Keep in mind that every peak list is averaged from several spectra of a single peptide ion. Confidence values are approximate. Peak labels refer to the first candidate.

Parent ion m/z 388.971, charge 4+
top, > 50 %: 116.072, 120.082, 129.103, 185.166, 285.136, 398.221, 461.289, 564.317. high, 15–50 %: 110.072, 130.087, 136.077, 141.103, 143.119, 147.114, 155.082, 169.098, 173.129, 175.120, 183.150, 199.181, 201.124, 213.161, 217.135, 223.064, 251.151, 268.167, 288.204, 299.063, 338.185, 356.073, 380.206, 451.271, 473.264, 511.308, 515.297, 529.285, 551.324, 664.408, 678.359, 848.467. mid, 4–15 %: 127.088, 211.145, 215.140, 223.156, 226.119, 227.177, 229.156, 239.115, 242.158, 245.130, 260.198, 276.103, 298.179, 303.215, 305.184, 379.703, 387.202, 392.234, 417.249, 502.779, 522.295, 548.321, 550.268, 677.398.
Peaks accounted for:
mz,ion
147.114,y1
303.215,y2
515.297,y4
678.359,y5
848.467,y7
473.264,y8++
285.136,b2
398.221,b3
511.308,b4
129.103,y1-H2O
130.087,y1-NH3
380.206,b3-H2O
268.167,internal-PGI
461.289,internal-HILP
110.072,imm H
120.082,imm F
136.077,imm Y
Best match: FHILPPGIYPDRK (0.99)
Mods: none
Formula: C75H113N19O17
Bonds covered: 9 of 12

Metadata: The analysed material came from Escherichia coli. Fragmented using HCD.